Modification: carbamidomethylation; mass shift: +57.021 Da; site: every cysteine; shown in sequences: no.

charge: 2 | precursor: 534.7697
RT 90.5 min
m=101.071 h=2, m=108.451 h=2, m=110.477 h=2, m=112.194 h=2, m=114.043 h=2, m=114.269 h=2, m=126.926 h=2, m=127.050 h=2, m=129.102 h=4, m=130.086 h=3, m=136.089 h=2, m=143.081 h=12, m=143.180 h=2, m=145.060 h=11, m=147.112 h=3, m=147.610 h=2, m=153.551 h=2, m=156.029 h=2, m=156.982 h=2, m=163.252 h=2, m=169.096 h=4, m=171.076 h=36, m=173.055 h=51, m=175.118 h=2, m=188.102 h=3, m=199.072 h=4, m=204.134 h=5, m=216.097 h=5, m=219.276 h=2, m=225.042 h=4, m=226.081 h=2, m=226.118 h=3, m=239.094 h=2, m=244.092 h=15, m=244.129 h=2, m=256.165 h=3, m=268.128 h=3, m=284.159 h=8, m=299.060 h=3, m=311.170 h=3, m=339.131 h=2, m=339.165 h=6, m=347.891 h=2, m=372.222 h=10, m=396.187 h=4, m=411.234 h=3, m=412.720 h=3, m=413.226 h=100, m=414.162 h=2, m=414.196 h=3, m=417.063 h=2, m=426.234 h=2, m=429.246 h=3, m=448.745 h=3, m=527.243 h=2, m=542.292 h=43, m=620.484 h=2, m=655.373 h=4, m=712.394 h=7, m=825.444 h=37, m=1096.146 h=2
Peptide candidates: {"DGAP[+15.9949]GLP[+15.9949]GPAGK": "90%"}
Elemental formula: C45H73N13O17
Cleavages seen: 9 of 11
Organism: Brugia malayi
Fragment ions:
  147.112 y1
  204.134 y2
  372.222 y4
  429.246 y5
  542.292 y6
  655.373 y7
  712.394 y8
  825.444 y9
  413.226 y9^2+
  448.745 y10^2+
  173.055 b2
  244.092 b3
  414.162 b5
  527.243 b6
  129.102 y1-18
  130.086 y1-17
  226.081 b3-18
  339.131 b4-18
  145.060 a2
  216.097 a3
  143.081 P[+15.9949]G-28 internal
  169.096 PA internal
  171.076 P[+15.9949]G internal
  226.118 GPA internal
  268.128 P[+15.9949]GP internal
  284.159 P[+15.9949]GL internal
  339.165 P[+15.9949]GPA internal
  396.187 P[+15.9949]GPAG internal

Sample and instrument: The biological source of the sample is Brugia malayi. Sample details: material: whole worms; time: adult male; treatment: PNGase F deglycosylation in 18O water; extract: total tryptic peptides (no enrichment). The peptides come from proteins digested with trypsin. Acquisition was done on Q Exactive.